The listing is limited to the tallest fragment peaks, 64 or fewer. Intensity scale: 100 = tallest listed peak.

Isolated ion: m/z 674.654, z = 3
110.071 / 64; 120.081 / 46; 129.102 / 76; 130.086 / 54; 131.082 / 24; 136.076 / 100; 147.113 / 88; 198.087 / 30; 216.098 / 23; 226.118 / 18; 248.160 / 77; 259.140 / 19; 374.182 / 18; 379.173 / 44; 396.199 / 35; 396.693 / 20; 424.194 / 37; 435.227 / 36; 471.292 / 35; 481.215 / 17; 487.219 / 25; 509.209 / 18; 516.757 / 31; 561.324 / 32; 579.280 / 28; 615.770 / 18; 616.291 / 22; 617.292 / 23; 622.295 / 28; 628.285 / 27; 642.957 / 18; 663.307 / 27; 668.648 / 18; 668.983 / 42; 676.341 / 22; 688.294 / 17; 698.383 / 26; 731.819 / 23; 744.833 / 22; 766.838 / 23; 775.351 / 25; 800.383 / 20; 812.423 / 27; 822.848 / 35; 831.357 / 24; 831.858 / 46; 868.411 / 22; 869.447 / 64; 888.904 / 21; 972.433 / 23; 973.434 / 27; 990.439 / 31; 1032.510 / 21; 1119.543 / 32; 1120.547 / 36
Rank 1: GTGAHGFFQSYGNHAELTK
Posterior probability: 99%
Mods: none; Theoretical neutral mass: 2020.9391 Da; Matched intensity: 76%; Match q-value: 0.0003
Ion assignments: H immonium at 110.071, F immonium at 120.081, y(1)-H2O at 129.102, y(1)-NH3 at 130.086, a(2) at 131.082, Y immonium at 136.076, y(1) at 147.113, b(3)-H2O at 198.087, b(3) at 216.098, y(2) at 248.160, b(8)-H2O^2+ at 379.173, a(5) at 396.199, b(5) at 424.194, y(8)^2+ at 435.227, b(6) at 481.215, y(9)^2+ at 516.757, y(5) at 561.324, b(7) at 628.285, prec-H2O^3+ at 668.648, prec-NH3^3+ at 668.983, y(6) at 698.383, b(15)^2+ at 766.838, b(8) at 775.351, y(7) at 812.423, b(16)-NH3^2+ at 822.848, b(16)^2+ at 831.357, b(16)^2+ isotope at 831.858, y(15)^2+ at 868.411, y(8) at 869.447, b(10)-H2O at 972.433, b(10)-H2O isotope at 973.434, b(10) at 990.439, y(9) at 1032.510, y(10) at 1119.543, y(10) isotope at 1120.547

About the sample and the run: Conditions of this sample: material: biological traces on historical clothing; extract: SDS-PAGE single band, trypsin digest. The digestion used trypsin. Run on Orbitrap Astral.